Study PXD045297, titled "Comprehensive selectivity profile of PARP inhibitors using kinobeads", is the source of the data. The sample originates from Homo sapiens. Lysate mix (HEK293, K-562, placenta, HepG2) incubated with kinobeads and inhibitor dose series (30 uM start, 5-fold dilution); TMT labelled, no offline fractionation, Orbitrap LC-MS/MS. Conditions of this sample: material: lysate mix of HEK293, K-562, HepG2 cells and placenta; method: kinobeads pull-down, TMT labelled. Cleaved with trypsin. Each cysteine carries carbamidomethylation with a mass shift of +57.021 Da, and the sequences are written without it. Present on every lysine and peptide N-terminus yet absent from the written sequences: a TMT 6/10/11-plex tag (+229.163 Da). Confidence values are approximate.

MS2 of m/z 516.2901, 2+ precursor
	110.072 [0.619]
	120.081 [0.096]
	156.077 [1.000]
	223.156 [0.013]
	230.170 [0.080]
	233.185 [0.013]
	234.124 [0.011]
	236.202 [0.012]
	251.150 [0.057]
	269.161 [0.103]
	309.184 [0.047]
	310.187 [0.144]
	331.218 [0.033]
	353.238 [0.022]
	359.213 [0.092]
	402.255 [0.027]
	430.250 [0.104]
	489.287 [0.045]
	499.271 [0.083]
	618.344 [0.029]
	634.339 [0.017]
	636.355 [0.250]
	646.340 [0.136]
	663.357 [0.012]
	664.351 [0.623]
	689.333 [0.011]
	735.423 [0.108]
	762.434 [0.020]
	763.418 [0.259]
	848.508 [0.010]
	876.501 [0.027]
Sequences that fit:
  EASFVLH	confident
Mods: only the fixed ones; Elemental formula: C45[13C]4H75N10[15N]O13; Calculated monoisotopic mass: 1030.5650 Da; Precursor error: +0.6 ppm; Explained intensity: 91%; Backbone bonds with an ion: 5 of 6; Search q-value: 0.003; From protein: Ribosomal protein S6 kinase alpha-1 (RPS6KA1, Q15418); Protein positions: 511-517; Observed mass: 1030.566 Da; Cleavage: one end was not made by the enzyme; Order taken from the database: S3-F4
Annotated peaks:
	110.072 [0.619] [Imm-H]
	120.081 [0.096] [Imm-F]
	156.077 [1.000] [y1]
	223.156 [0.013] [?]
	230.170 [0.080] [tag ion]
	233.185 [0.013] [?]
	234.124 [0.011] [?]
	236.202 [0.012] [?]
	251.150 [0.057] [y2-H2O]
	269.161 [0.103] [y2]
	309.184 [0.047] [?]
	310.187 [0.144] [?]
	331.218 [0.033] [a1]
	353.238 [0.022] [?]
	359.213 [0.092] [b1]
	402.255 [0.027] [a2]
	430.250 [0.104] [b2]
	489.287 [0.045] [a3]
	499.271 [0.083] [b3-H2O]
	618.344 [0.029] [?]
	634.339 [0.017] [?]
	636.355 [0.250] [a4]
	646.340 [0.136] [b4-H2O]
	663.357 [0.012] [?]
	664.351 [0.623] [b4]
	689.333 [0.011] [?]
	735.423 [0.108] [a5]
	762.434 [0.020] [?]
	763.418 [0.259] [b5]
	848.508 [0.010] [a6]
	876.501 [0.027] [b6]